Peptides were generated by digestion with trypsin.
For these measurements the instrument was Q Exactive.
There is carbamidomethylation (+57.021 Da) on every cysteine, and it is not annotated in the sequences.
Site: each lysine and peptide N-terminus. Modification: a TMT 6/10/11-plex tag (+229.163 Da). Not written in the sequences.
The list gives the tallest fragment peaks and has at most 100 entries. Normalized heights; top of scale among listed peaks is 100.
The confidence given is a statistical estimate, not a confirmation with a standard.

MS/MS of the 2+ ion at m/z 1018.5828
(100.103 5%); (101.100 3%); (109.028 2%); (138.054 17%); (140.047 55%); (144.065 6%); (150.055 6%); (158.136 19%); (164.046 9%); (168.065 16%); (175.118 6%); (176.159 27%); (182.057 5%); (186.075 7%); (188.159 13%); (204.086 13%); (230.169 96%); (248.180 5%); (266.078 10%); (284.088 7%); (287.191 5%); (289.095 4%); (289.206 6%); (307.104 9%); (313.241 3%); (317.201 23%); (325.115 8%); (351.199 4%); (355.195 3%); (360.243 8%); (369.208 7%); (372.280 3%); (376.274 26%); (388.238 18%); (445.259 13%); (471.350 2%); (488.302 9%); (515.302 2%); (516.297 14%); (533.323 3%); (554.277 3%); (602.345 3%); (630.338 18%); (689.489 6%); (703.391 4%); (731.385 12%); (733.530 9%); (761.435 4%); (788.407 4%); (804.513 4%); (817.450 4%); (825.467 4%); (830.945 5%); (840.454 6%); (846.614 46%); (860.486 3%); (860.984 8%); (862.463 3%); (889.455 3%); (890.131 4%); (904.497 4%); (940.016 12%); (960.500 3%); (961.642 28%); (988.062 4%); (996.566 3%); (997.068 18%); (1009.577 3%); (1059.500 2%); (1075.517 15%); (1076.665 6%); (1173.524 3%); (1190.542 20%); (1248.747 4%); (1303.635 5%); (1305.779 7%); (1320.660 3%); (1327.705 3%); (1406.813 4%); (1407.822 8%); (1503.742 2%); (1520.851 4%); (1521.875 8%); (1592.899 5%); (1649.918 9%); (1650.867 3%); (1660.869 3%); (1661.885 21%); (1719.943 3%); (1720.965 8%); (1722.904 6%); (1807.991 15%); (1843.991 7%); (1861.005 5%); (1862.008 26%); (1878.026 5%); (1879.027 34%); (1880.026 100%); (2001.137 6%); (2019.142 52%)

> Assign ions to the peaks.
y1 +K 376.274, y2 +K 733.530, y3 +L 846.614, y4 +D 961.642, y5 +D 1076.665, y7 +TA 1248.747, y8 +G 1305.779, y9 +T 1406.813, y10 +N 1520.851, y13 +AGA 1719.943, y13²⁺ 860.486, b1 +S 317.201, b2 +A 388.238, b3 +G 445.259, b4 +A 516.297, b5 +N 630.338, b6 +T 731.385, b7 +G 788.407, b8 +T 889.455, b9 +A 960.500, b10 +D 1075.517, b11 +D 1190.542, b12 +L 1303.635, b13 +K 1660.869, b13²⁺ 830.945, b11-NH3 1173.524, a1 289.206, a2 360.243, a4 488.302, a5 602.345, a6 703.391, precursor-H2O²⁺ 1009.577, whole tag 230.169

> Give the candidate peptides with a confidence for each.
SAGANTGTADDLKK, probability 99%

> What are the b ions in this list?
b1, b2, b3, b4, b5, b6, b7, b8, b9, b10, b11, b12 and b13.

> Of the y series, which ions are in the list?
y1, y2, y3, y4, y5, y7, y8, y9, y10 and y13.

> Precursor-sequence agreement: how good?
Taking 1018.5832 as the calculated m/z, the error equals -0.4 ppm.